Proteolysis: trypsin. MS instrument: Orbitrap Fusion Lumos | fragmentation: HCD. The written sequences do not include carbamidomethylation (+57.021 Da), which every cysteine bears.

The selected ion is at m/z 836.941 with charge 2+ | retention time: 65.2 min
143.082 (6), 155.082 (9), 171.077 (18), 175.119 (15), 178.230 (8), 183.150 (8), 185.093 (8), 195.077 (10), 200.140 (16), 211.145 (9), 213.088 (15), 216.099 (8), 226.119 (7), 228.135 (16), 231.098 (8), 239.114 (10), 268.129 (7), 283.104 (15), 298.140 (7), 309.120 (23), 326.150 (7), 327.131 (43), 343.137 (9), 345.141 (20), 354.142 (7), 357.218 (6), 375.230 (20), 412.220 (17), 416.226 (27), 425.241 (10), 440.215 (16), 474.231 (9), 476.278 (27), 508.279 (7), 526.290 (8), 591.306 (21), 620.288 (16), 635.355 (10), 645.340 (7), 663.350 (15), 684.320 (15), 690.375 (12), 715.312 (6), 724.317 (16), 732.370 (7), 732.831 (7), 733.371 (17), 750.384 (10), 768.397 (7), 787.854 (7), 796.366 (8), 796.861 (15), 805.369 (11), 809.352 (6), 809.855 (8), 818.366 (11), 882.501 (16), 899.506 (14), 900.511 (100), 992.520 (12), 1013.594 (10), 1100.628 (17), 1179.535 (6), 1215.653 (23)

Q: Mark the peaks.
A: 375.230 = y_3; 476.278 = y_4; 591.306 = y_5; 690.375 = y_6; 900.511 = y_8; 1013.594 = y_9; 1100.628 = y_10; 1215.653 = y_11; 231.098 = b_2; 345.141 = b_3; 357.218 = y_3-H2O; 882.501 = y_8-H2O; 213.088 = b_2-H2O; 327.131 = b_3-H2O; 440.215 = b_4-H2O; 183.150 = internal LP-CO; 200.140 = internal NL-CO; 211.145 = internal LP; 216.099 = internal TN; 228.135 = internal NL; 239.114 = internal TH; 326.150 = internal THS; 354.142 = internal DTH; 425.241 = internal PLVD; 526.290 = internal PLVDT; 663.350 = internal PLVDTH

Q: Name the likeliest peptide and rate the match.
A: ETNLDSLPLVDTHSK[+4.0251]
Chance of being right: 99%

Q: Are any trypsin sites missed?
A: No.